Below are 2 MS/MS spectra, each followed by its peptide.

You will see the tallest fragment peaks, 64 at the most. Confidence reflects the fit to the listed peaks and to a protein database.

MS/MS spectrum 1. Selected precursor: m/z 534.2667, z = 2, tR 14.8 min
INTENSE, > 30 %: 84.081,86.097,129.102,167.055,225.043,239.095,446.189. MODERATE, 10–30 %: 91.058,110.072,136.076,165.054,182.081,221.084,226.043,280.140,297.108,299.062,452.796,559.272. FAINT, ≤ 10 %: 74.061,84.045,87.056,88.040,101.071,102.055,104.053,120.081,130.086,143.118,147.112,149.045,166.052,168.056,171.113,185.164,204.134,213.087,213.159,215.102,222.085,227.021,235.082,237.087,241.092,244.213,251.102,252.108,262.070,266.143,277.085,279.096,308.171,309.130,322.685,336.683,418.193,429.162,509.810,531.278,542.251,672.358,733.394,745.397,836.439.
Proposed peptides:
1) NHGHILVDY: 99%
Elemental formula: C48H70N14O14
Precursor mass error: -0.7 ppm
Share of listed intensity explained: 42%
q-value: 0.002
Peak annotations: Imm-L/I = 86.097, b4 = 446.189, b5 = 559.272, Imm-Y = 136.076, y1 = 182.081, b5^2 = 280.140, y2 = 297.108, Imm-H = 110.072, b6 = 672.358, b6^2 = 336.683, b2 = 252.108, internal GHI = 308.171, a4 = 418.193, a1 = 87.056, b2-NH3 = 235.082, b4-NH3 = 429.162, a5 = 531.278, b3 = 309.130, y2-H2O = 279.096, b5-NH3 = 542.251, Imm-D = 88.040

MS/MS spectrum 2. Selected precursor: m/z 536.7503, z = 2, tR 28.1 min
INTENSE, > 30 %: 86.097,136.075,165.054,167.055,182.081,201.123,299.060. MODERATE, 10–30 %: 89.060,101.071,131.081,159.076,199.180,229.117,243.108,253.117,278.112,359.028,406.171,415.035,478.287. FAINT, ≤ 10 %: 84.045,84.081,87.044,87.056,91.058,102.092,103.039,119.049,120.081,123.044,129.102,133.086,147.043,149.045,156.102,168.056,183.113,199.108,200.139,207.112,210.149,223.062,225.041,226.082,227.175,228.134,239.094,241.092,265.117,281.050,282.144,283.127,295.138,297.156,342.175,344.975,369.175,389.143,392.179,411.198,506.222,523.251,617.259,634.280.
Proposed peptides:
1) DIYNQVSAY: 99%
Elemental formula: C48H69N11O17
Precursor mass error: -1.2 ppm
Share of listed intensity explained: 52%
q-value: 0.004
Peak annotations: y1 = 182.081, Imm-Y = 136.075, a2 = 201.123, Imm-L/I = 86.097, y2 = 253.117, b2 = 229.117, internal NQ = 243.108, internal SA = 159.076, internal YN = 278.112, internal SA-CO = 131.081, Imm-Q = 101.071, internal YNQ = 406.171, Imm-Q-NH3 = 84.045, b5 = 634.280, b3 = 392.179, internal NQV = 342.175, b4 = 506.222, Imm-N = 87.056, internal QV = 228.134, b5-NH3 = 617.259, internal QV-CO = 200.139

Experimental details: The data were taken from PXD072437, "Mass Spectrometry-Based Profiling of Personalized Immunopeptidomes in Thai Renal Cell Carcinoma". Organism of origin: Homo sapiens. Sample conditions: material: kidney tumour tissue; clinical group: renal cell carcinoma; extract: HLA class I immunopeptides (W6/32 immunoprecipitation); fraction: 2. These peptides were analyzed without prior protease digestion. Analysis was carried out on Q Exactive HF.